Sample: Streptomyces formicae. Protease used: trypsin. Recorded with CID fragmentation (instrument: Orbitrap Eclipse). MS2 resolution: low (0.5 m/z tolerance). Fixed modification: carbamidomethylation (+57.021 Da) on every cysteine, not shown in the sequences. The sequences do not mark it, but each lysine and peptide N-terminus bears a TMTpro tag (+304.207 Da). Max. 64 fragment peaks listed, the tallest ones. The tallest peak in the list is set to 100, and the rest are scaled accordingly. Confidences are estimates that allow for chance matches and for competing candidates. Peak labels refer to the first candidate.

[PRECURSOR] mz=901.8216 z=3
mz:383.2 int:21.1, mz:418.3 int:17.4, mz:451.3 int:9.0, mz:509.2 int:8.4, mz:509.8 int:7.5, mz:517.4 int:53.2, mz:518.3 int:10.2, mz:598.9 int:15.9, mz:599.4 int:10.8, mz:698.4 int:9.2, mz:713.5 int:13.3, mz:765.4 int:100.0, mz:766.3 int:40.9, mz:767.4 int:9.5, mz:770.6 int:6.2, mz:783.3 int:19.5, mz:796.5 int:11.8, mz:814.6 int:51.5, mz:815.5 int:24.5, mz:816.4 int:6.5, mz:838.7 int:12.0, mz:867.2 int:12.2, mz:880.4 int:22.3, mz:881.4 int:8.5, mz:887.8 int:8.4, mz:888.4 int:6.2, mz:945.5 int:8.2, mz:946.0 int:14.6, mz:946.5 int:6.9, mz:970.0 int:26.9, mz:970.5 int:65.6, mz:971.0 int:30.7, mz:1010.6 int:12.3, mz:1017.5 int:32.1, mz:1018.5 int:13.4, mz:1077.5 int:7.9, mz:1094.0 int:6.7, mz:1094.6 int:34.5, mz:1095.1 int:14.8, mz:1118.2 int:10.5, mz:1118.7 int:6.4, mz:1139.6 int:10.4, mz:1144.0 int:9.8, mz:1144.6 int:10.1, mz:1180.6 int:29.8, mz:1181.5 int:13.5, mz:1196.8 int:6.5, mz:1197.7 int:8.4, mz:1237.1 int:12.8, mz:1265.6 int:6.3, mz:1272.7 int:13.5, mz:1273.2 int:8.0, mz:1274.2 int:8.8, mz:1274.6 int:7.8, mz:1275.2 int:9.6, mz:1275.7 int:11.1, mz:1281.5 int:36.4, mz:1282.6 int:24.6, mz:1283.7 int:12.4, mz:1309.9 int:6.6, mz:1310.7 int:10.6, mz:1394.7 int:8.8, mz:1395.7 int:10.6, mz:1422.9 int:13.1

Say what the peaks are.
ion	m/z
y6	765.4
y6^2+	383.2
y7 +D	880.4
y8 +H	1017.5
y8^2+	509.2
y10 +TY	1281.5
y11 +I	1394.7
y13^2+ +GL	783.3
y16^2+ +PVE	946.0
y19^2+ +PVT	1094.0
y20^2+ +V	1144.0
b1 +L	418.3
b2 +V	517.4
b4 +PV	713.5
b5 +T	814.6
b7 +PV	1010.6
b8 +E	1139.6
b9 +G	1196.8
b10 +L	1309.9
b11 +I	1422.9
b15^2+	970.5
b19^2+	1237.1
b20^2+ +G	1265.6
b5-H2O	796.5
y9 or b18^2+	1180.6
b2 iso1	518.3
y6 iso1	766.3
b5 iso1	815.5
y7 iso1	881.4
y8 iso1	1018.5
y10 iso1	1282.6

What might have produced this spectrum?
LVPVTPVEGLITYHDPCYLGR, 0.99

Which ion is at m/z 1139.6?
m/z 1139.6 is assigned as b8, that is, the first 8 residues (LVPVTPVE), charge 1+.